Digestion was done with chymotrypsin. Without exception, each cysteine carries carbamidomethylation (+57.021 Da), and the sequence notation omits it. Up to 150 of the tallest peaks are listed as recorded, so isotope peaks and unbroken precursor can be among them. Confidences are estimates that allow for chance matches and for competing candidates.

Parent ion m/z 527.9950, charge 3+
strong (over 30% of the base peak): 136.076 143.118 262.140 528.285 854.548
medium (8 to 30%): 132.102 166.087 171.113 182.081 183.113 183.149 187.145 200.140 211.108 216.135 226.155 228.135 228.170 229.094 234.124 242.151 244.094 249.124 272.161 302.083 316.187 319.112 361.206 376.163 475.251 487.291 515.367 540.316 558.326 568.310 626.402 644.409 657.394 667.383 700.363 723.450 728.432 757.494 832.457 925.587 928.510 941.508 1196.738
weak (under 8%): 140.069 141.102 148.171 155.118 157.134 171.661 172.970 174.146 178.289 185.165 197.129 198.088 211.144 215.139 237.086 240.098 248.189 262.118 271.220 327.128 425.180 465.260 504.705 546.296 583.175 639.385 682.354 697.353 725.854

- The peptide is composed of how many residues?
  It has 15 residues.

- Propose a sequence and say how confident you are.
  AVSKTAVAPIERVKL (99%)

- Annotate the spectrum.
  * 132.102 = y(1)
* 515.367 = y(4)
* 644.409 = y(5)
* 757.494 = y(6)
* 854.548 = y(7)
* 925.587 = y(8)
* 1196.738 = y(11)
* 171.113 = b(2)
* 487.291 = b(5)
* 558.326 = b(6)
* 657.394 = b(7)
* 728.432 = b(8)
* 626.402 = y(5)-H2O
* 540.316 = b(6)-H2O
* 639.385 = b(7)-H2O
* 143.118 = a(2)
* 242.151 = internal AVA
* 272.161 = internal TAV
* 723.450 = internal PIERVK

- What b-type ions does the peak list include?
  b2, b5, b6, b7 and b8.